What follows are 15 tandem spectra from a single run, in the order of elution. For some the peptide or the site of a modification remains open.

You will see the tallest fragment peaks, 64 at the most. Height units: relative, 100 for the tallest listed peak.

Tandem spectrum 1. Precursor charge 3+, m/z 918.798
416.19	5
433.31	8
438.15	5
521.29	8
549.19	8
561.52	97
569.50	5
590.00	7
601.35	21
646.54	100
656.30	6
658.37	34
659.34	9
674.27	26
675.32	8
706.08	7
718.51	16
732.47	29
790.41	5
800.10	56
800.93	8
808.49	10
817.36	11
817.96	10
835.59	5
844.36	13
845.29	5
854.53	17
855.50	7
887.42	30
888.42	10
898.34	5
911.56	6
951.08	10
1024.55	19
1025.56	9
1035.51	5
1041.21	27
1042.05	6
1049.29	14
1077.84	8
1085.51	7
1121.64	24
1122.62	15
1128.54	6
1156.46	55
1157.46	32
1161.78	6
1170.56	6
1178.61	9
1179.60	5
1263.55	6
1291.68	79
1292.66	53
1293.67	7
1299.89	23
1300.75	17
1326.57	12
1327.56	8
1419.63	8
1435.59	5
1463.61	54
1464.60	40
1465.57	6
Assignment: (+229.16)-GENGSP(+15.99)GAP(+15.99)GAP(+15.99)GHP(+15.99)GPP(+15.99)GPVGPAGK(+229.16) - 70%
Labelled peaks: y2 (433.31) | y4 (601.35) | y5 (658.37) | y7 (854.53) | y8 (911.56) | y9 (1024.55) | y10 (1121.64) | y10^2 (561.52) | y11 (1178.61) | y11^2 (590.00) | y12 (1291.68) | y12^2 (646.54) | y15^2 (800.10) | y16^2 (835.59) | y21^2 (1041.21) | y24^2 (1170.56) | b5 (674.27) | b7 (844.36) | b10 (1085.51) | b11 (1156.46) | b13 (1326.57) | b14 (1463.61) | b14^2 (732.47) | b16^2 (817.36) | b19^2 (951.08) | b21^2 (1049.29) | b22^2 (1077.84) | b5-H2O (656.30) | b8-NH3 (898.34) | b16-H2O^2 (808.49) | a8 (887.42) | a11 (1128.54) | y5+i (659.34) | b5+i (675.32) | b7+i (845.29) | y7+i (855.50) | y9+i (1025.56) | y10+i (1122.62) | b11+i (1157.46) | y11+i (1179.60) | y12+i (1292.66) | b13+i (1327.56) | b14+i (1464.60)

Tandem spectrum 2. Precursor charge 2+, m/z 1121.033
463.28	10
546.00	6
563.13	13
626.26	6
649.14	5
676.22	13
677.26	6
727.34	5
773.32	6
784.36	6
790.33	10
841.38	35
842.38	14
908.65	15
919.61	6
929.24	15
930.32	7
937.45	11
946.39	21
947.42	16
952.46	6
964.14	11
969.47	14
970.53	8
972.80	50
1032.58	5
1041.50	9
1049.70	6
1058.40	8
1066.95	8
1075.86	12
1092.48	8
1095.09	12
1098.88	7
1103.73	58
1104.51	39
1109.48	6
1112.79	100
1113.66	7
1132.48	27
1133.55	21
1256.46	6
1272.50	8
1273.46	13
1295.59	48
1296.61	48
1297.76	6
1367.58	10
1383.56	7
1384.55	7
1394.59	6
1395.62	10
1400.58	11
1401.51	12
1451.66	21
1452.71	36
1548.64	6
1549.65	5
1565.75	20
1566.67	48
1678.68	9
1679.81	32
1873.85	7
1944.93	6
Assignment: C(+57.02)HAGHLNGVYYQGGTYSK(+229.16) - 99%
Matched intensity: 65%; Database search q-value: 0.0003; Protein's organism: Homo sapiens; Order taken from the database: S17-K18
Labelled peaks: y2 (463.28) | y3 (626.26) | y4 (727.34) | y5 (784.36) | y6 (841.38) | y7 (969.47) | y8 (1132.48) | y9 (1295.59) | y10 (1394.59) | y11 (1451.66) | y12 (1565.75) | y13 (1678.68) | y14^2 (908.65) | y15^2 (937.45) | y16^2 (972.80) | y17^2 (1041.50) | b5 (563.13) | b6 (676.22) | b7 (790.33) | b9 (946.39) | b10 (1109.48) | b11 (1272.50) | b12 (1400.58) | y7-NH3 (952.46) | y12-NH3 (1548.64) | b7-NH3 (773.32) | b9-NH3 (929.24) | b10-NH3 (1092.48) | b12-NH3 (1383.56) | precursor-NH3^2 (1112.79) | b6+i (677.26) | y6+i (842.38) | b9-NH3+i (930.32) | b9+i (947.42) | y7+i (970.53) | y8+i (1133.55) | y9+i (1296.61) | b12-NH3+i (1384.55) | b12+i (1401.51) | y12-NH3+i (1549.65)

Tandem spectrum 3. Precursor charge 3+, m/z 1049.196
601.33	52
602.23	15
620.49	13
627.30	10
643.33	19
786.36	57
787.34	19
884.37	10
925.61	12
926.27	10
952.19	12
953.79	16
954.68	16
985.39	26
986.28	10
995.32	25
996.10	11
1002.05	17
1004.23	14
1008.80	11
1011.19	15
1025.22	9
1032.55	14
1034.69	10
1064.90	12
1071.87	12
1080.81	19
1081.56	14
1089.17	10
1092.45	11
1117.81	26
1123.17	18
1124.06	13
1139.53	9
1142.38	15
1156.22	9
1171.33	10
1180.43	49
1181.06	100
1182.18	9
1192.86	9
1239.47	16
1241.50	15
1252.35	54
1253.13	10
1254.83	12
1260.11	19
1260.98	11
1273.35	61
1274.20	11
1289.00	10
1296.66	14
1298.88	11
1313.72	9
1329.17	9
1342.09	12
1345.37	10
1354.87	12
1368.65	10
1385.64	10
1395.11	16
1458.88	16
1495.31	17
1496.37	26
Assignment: (+229.16)-GAPGDRGEP(+15.99)GPP(+15.99)GPAGFAGPP(+15.99)GADGQPGAK(+229.16) - 15% or (+229.16)-GAP(+15.99)GDRGEPGPP(+15.99)GPAGFAGPP(+15.99)GADGQPGAK(+229.16) - 10% or (+229.16)-GAP(+15.99)GDRGEP(+15.99)GPPGPAGFAGPP(+15.99)GADGQPGAK(+229.16) - 5%
Localization is not certain.
Labelled peaks for the leading candidate: y4 (601.33) | y6 (786.36) | y10 (1142.38) | y11 (1239.47) | y11^2 (620.49) | y12 (1296.66) | y20^2 (1004.23) | y21^2 (1032.55) | y22^2 (1089.17) | y25^2 (1260.11) | b5 (627.30) | b10 (1139.53) | b18^2 (925.61) | b23^2 (1123.17) | b24^2 (1181.06) | b26^2 (1273.35) | y7-NH3 (884.37) | b19^2 or y29^3 (953.79) | b29^2 or y28-H2O^2 (1385.64) | y4+i (602.23) | y6+i (787.34)

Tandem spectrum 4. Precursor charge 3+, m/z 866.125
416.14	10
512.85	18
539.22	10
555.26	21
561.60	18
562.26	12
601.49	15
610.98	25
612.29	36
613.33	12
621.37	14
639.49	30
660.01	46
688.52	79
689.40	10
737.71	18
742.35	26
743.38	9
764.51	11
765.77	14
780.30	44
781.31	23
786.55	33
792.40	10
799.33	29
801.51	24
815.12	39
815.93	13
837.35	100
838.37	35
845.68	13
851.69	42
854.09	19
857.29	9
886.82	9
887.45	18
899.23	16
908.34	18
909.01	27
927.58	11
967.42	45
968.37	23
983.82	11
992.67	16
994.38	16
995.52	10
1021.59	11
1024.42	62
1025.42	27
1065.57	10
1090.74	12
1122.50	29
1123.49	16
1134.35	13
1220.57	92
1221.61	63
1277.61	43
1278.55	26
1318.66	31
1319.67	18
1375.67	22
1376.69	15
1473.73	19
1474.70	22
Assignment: (+229.16)-GETGPAGPAGPVGPVGARGPAGPQ(+0.98)GPR isolated at M+2 - 25%
Labelled peaks: y5 (555.26) | y6 (612.29) | y8 (780.30) | y9 (837.35) | b2 (416.14) | b6 (742.35) | b7 (799.33) | b9 (967.42) | b10 (1024.42) | b13 (1277.61) | b13^2 (639.49) | b16^2 (765.77) | b17^2 (801.51) | b17-H2O^2 (792.40) | y13^2 or b12^2 (610.98) | y16^2 or b15^2 (737.71) | y13 or b12 (1220.57) | y16 or b15 (1473.73) | y6+i (613.33) | b6+i (743.38) | y9+i (838.37) | b9+i (968.37) | b10+i (1025.42) | b13+i (1278.55)

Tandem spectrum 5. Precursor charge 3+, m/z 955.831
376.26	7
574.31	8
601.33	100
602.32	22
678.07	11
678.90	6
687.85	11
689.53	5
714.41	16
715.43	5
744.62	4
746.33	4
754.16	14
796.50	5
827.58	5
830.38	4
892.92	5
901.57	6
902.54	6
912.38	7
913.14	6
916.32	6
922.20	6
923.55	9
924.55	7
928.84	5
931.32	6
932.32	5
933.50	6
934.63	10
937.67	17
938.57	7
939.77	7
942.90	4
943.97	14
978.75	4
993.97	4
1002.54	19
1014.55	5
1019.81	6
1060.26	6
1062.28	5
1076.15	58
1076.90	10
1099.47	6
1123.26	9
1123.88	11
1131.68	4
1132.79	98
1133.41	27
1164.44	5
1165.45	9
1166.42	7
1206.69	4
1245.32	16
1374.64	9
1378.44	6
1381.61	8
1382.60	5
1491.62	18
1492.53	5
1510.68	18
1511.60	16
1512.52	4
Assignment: (+229.16)-DQQTQTSFSEEPQSSQLLPGAK(+229.16) isolated at M+1 - 85%
Matched intensity: 54%; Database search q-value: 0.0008; Protein's organism: Homo sapiens; Order taken from the database: D1-Q5, S7-F8, S9-E10, P12-Q16, P19-A21
Labelled peaks: y1 (376.26) | y4 (601.33) | y5 (714.41) | y6 (827.58) | y11^2 (678.07) | b5 (830.38) | b6 (931.32) | b8 (1165.45) | b10 (1381.61) | b11 (1510.68) | b17^2 (1076.15) | b21^2 (1245.32) | y19^2 or b18^2 (1132.79) | y4+i (602.32) | y5+i (715.43) | b8+i (1166.42) | b10+i (1382.60) | b11+i (1511.60)

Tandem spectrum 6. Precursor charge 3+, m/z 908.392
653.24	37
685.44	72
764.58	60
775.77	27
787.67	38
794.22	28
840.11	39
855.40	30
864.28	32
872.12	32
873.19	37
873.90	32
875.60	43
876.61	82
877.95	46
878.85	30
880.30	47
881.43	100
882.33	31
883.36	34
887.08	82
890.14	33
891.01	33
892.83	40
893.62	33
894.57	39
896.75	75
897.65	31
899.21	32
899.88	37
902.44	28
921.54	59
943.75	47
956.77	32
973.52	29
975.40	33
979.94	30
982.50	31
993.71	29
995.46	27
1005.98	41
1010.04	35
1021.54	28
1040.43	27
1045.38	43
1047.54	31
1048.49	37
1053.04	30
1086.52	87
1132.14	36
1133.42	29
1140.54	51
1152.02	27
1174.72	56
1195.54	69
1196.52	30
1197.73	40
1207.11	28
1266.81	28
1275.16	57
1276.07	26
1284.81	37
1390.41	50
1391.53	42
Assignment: (+229.16)-VDYC(+57.02)LLSDHGC(+57.02)EYSC(+57.02)VN(+0.98)MDR - 65% or (+229.16)-VDYC(+57.02)LLSDHGC(+57.02)EYSC(+57.02)VNMDR isolated at M+1 - 20%
The 1 Da shift has two readings: isotope or deamidation.
Protein's organism: Homo sapiens
Labelled peaks for the leading candidate: y8 (1045.38) | y18^2 (1140.54) | b5 (880.30) | b6 (993.71) | b8 (1195.54) | b11^2 (775.77) | b12^2 (840.11) | b13^2 (921.54) | b17^2 (1152.02) | b19^2 (1275.16) | precursor-H2O^3 (902.44) | b8+i (1196.52)

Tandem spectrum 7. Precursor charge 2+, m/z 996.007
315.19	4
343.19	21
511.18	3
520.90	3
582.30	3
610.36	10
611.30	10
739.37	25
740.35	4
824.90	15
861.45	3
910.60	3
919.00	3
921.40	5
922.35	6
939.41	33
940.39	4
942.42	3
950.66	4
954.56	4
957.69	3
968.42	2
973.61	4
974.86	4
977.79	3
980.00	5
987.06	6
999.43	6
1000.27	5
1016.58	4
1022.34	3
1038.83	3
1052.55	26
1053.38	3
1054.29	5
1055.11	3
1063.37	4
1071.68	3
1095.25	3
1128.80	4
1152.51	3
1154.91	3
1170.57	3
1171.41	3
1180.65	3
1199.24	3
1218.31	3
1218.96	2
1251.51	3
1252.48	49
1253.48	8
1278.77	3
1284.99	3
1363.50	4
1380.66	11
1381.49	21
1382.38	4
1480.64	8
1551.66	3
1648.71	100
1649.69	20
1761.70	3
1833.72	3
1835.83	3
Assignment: (+229.16)-LPAVEPTDQAQ(+0.98)YLC(+57.02)R - 99%
Matched intensity: 77%; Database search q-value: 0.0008; Protein's organism: Homo sapiens; Order taken from the database: P6-D8, Y12-R15
Labelled peaks: y4 (611.30) | y7 (939.41) | y10 (1252.48) | y11 (1381.49) | y12 (1480.64) | y13 (1551.66) | y14 (1648.71) | y14^2 (824.90) | b1 (343.19) | b3 (511.18) | b4 (610.36) | b5 (739.37) | b8 (1052.55) | b9 (1180.65) | b10 (1251.51) | b11 (1380.66) | y7-H2O (921.40) | y7-NH3 (922.35) | y11-H2O (1363.50) | a1 (315.19) | a4 (582.30) | precursor-H2O^2 (987.06) | y7+i (940.39) | b8+i (1053.38) | y10+i (1253.48) | y11+i (1382.38) | y14+i (1649.69)

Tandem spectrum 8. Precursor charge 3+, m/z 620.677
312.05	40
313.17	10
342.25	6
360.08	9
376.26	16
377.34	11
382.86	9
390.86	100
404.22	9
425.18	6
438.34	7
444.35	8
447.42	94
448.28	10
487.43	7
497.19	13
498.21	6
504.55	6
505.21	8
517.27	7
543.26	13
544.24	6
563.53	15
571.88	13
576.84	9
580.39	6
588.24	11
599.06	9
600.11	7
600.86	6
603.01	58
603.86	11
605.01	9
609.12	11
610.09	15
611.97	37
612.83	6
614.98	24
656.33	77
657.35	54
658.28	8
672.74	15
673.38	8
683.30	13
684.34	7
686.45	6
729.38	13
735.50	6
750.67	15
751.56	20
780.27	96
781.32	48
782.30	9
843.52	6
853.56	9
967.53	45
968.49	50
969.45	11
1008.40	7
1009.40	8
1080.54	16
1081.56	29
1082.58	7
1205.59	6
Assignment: (+229.16)-VDVIPVN(+0.98)LPGEHGQR - 98%
Matched intensity: 54%; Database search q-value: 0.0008; Protein's organism: Homo sapiens; Order taken from the database: V1-V3, P5-V6, G10-E11, G13-Q14
Labelled peaks: y3 (360.08) | y4 (497.19) | y6 (683.30) | y7 (780.27) | y7^2 (390.86) | y8^2 (447.42) | y9 (1008.40) | y11^2 (603.01) | b3 (543.26) | b4 (656.33) | b7 (967.53) | b8 (1080.54) | b12^2 (750.67) | b14^2 (843.52) | y8-H2O^2 (438.34) | b9-H2O^2 (580.39) | b11-H2O^2 (673.38) | precursor-H2O^3 (614.98) | b3+i (544.24) | y6+i (684.34) | y7+i (781.32)

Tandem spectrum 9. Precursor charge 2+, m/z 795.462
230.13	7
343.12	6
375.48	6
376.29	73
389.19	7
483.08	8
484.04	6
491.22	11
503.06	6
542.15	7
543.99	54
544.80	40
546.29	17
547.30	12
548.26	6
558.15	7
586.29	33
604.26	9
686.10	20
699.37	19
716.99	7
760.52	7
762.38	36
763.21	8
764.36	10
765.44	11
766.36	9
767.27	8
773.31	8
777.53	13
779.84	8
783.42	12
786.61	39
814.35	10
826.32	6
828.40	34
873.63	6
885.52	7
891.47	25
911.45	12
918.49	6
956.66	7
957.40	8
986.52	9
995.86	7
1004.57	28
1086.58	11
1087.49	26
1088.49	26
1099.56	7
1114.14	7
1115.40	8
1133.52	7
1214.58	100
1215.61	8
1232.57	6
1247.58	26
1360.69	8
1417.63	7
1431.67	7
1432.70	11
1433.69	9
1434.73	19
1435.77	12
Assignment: (+229.16)-LNEIEGTLN(+0.98)K(+229.16) - 99%
Matched intensity: 48%; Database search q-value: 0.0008; Protein's organism: Homo sapiens; Order taken from the database: none
Labelled peaks: y1 (376.29) | y2 (491.22) | y3 (604.26) | y5 (762.38) | y6 (891.47) | y7 (1004.57) | y8 (1133.52) | y9 (1247.58) | b1 (343.12) | b3 (586.29) | b4 (699.37) | b5 (828.40) | b6 (885.52) | b7 (986.52) | b8 (1099.56) | b9 (1214.58) | precursor-H2O^2 (786.61) | y5+i (763.21) | b9+i (1215.61)

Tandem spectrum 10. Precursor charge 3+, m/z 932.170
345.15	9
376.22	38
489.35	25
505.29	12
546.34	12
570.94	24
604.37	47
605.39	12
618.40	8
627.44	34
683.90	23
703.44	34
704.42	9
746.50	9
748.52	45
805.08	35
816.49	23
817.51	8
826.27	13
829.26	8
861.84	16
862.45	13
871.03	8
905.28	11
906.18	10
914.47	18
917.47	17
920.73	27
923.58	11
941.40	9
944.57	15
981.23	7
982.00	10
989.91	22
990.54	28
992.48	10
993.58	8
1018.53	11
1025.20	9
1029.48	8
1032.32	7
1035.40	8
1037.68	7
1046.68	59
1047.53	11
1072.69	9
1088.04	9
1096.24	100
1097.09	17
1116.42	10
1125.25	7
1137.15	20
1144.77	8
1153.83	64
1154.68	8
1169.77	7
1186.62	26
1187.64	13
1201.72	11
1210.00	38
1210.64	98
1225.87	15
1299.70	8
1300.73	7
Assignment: (+229.16)-N(+0.98)GGHETDAQILELNQQLVDLK(+229.16) - 95%
Matched intensity: 65%; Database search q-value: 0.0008; Protein's organism: Homo sapiens; Order taken from the database: G2-E5, A8-Q9
Labelled peaks: y1 (376.22) | y2 (489.35) | y3 (604.37) | y4 (703.44) | y5 (816.49) | y6 (944.57) | y7 (1072.69) | y8 (1186.62) | y9 (1299.70) | y16^2 (1035.40) | y20^2 (1225.87) | b1 (345.15) | b6 (826.27) | b7 (941.40) | b9^2 (570.94) | b10^2 (627.44) | b11^2 (683.90) | b12^2 (748.52) | b13^2 (805.08) | b14^2 (861.84) | b16^2 (989.91) | b17^2 (1046.68) | b18^2 (1096.24) | b19^2 (1153.83) | b20^2 (1210.00) | y8-NH3 (1169.77) | b10-H2O^2 (618.40) | b17-H2O^2 (1037.68) | b19-H2O^2 (1144.77) | y3+i (605.39) | y4+i (704.42) | y5+i (817.51) | y8+i (1187.64) | y9+i (1300.73)

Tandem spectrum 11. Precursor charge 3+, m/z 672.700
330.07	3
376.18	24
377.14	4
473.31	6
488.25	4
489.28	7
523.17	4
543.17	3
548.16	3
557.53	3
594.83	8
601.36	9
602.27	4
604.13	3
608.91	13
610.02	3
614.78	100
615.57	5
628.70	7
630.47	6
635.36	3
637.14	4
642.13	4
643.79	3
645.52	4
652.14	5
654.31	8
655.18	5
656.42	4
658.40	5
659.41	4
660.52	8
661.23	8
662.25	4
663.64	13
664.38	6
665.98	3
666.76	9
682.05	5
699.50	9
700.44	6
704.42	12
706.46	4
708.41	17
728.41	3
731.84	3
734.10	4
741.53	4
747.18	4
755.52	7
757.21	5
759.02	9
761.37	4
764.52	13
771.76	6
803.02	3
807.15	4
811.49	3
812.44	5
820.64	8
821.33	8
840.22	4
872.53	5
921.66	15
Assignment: SSPDLTGVVHIYEELK(+229.16) - 90%
Matched intensity: 46%; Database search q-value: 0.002; Protein's organism: Homo sapiens; Order taken from the database: P3-L5, G7-E14
Labelled peaks: y1 (376.18) | y2 (489.28) | y10^2 (708.41) | y11^2 (759.02) | y14^2 (921.66) | y14^3 (614.78) | b14^2 (764.52) | b15^2 (821.33) | b6 or y3-NH3 (601.36) | y10-H2O^2 or b13^2 (699.50) | precursor-H2O^3 (666.76) | y1+i (377.14)

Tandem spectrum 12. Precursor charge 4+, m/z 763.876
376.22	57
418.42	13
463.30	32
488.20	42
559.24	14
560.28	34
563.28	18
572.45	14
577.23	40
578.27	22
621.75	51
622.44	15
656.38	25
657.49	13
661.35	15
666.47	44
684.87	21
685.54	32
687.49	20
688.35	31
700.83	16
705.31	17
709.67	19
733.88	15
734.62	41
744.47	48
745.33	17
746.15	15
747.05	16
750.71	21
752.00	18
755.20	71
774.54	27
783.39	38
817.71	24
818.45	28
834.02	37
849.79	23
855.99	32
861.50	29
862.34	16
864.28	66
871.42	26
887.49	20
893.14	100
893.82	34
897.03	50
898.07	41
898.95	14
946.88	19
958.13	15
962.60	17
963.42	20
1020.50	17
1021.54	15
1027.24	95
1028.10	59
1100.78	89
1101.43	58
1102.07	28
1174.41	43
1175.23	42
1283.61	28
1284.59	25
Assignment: (+229.16)-GN(+0.98)SSESIEAIREYEEEFFQNSK(+229.16) - 30% or (+229.16)-GNSSESIEAIREYEEEFFQNSK(+229.16) isolated at M+1 - 15% or (+229.16)-GNSSESIEAIR(+0.98)EYEEEFFQNSK(+229.16) - 5%
Labelled peaks for the leading candidate: y1 (376.22) | y2 (463.30) | y3 (577.23) | b13^2 (834.02) | b15^2 (963.42) | b16^2 (1027.24) | b17^2 (1100.78) | b4-NH3 or y3-H2O (559.24) | y4 or b5 (705.31) | b18^2 or y17^2 (1174.41)

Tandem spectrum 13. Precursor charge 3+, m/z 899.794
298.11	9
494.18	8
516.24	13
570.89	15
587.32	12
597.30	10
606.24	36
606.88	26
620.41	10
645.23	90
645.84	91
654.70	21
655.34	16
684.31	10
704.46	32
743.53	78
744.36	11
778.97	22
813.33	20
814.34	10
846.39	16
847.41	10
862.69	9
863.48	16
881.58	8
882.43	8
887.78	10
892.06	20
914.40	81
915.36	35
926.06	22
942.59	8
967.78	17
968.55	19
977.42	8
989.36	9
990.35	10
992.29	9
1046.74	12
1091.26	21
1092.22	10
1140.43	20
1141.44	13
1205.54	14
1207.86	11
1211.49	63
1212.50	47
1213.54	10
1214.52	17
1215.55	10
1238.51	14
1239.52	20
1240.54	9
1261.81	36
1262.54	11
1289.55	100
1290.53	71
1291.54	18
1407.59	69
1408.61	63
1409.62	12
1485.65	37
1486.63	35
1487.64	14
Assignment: (+229.16)-DPLEETPEAPVPTNMSTAADLLR isolated at M+1 - 90%
Matched intensity: 69%; Protein's organism: Homo sapiens; Order taken from the database: D1-E4, P7-E8, P10-V11, P12-N14, S16-A18, D20-L21
Labelled peaks: y4 (516.24) | y5 (587.32) | y8 (846.39) | y9 (977.42) | y12 (1289.55) | y12^2 (645.23) | y14 (1485.65) | y14^2 (743.53) | y15^2 (778.97) | y17^2 (892.06) | y18^2 (942.59) | b4 (684.31) | b5 (813.33) | b6 (914.40) | b8 (1140.43) | b9 (1211.49) | b9^2 (606.24) | b11 (1407.59) | b11^2 (704.46) | b15^2 (926.06) | b21^2 (1205.54) | b22^2 (1261.81) | b19^2 or y10 (1091.26) | b5+i (814.34) | y8+i (847.41) | b6+i (915.36) | b8+i (1141.44) | b9+i (1212.50) | y12+i (1290.53) | b11+i (1408.61) | y14+i (1486.63)

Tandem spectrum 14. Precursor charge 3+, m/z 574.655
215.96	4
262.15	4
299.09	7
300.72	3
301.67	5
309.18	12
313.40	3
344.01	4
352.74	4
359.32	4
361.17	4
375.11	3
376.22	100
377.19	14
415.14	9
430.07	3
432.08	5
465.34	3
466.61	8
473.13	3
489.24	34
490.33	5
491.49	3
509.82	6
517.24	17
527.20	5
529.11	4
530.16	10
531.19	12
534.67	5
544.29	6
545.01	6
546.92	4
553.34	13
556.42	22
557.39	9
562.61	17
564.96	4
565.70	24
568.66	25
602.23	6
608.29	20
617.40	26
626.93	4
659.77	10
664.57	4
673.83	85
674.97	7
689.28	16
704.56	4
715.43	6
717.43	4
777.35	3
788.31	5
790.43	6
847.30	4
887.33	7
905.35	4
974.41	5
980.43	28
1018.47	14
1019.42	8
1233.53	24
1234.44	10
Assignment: IGEEFLTDLSQLK(+229.16) - 99%
Matched intensity: 61%; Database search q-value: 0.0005; Protein's organism: Homo sapiens; Order taken from the database: I1-L6
Labelled peaks: y1 (376.22) | y2 (489.24) | y3 (617.40) | y3^2 (309.18) | y4^2 (352.74) | y7^2 (517.24) | b6 (689.28) | b7 (790.43) | b8 (905.35) | b9 (1018.47) | b9^2 (509.82) | b10^2 (553.34) | b11 (1233.53) | b12^2 (673.83) | b8-H2O (887.33) | b10-H2O^2 (544.29) | b11-H2O^2 (608.29) | precursor-H2O^3 (568.66) | y1+i (377.19) | y2+i (490.33) | b9+i (1019.42) | b11+i (1234.44)

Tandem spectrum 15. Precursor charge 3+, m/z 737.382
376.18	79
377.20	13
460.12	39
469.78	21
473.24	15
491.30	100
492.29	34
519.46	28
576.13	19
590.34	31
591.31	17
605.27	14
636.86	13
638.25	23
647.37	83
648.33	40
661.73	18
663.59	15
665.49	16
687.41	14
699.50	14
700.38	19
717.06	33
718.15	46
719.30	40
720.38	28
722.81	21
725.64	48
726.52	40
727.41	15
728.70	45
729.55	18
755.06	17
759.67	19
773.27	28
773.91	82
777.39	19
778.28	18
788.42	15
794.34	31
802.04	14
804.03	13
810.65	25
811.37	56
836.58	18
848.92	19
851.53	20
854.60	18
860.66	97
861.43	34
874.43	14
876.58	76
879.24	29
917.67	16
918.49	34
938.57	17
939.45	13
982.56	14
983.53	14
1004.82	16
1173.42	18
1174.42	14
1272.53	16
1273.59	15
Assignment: DLDGNGYPDLIVGSFGVDK(+229.16) - 90%
Matched intensity: 45%; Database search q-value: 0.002; Protein's organism: Homo sapiens; Order taken from the database: D1-N5, G6-L10
Labelled peaks: y1 (376.18) | y2 (491.30) | y3 (590.34) | y4 (647.37) | y5 (794.34) | y7 (938.57) | y7^2 (469.78) | y8^2 (519.46) | y9^2 (576.13) | y14^2 (848.92) | b11 (1173.42) | b12 (1272.53) | b12^2 (636.86) | b13^2 (665.49) | b16^2 (811.37) | b17^2 (860.66) | y2-H2O (473.24) | y5-NH3 (777.39) | b16-H2O^2 (802.04) | b17-H2O^2 (851.53) | y1+i (377.20) | y2+i (492.29) | y4+i (648.33) | b11+i (1174.42) | b12+i (1273.59)

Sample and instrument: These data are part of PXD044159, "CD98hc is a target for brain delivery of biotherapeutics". The sample originates from Homo sapiens. The proteins had been digested by trypsin. Acquisition details: instrument Orbitrap Fusion, fragmentation CID. Low-resolution MS/MS; allow 0.5 m/z on fragment masses.